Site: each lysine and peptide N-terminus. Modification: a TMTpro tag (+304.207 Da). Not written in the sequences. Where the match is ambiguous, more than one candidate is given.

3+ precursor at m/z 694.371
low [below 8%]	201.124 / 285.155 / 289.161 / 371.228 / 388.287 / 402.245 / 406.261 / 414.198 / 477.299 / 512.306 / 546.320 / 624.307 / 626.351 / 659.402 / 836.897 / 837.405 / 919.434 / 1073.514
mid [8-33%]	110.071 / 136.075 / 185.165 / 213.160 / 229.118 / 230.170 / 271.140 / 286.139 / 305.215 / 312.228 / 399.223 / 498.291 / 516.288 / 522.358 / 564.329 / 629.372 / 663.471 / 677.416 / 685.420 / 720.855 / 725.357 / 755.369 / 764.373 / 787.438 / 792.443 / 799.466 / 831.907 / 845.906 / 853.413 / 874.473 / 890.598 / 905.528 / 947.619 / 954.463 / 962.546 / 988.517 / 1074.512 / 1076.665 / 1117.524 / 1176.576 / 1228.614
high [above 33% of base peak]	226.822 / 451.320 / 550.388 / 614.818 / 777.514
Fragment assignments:
mz,ion
289.161,y3 +GGR
402.245,y4 +I
516.288,y5 +N
629.372,y6 +L
787.438,y8 +SA
874.473,y9 +S
988.517,y10 +N
1176.576,y12 +GM
406.261,b1 +T
477.299,b2 +A
564.329,b3 +S
677.416,b4 +I
792.443,b5 +N(+0.98)
905.528,b6 +L
962.546,b7 +G
546.320,b3-H2O
659.402,b4-H2O
305.215,whole tag
Peptide matches:
- TASIN(+0.98)LGMNSSALNIGGR | 99%
Molecular formula: C80[13C]7H150N24[15N]2O30S; Theoretical neutral mass: 2080.0907 Da; Explained intensity: 19%; Backbone bonds with an ion: 14 of 17; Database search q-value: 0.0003; Protein match: Outer membrane protein beta-barrel domain-containing protein (Bd3340, Q6MI35); Protein's organism: Bdellovibrio bacteriovorus; Residues the ladder does not order: S11-A12, G16-R18

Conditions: Digest: trypsin. Data acquired on Orbitrap Fusion Lumos.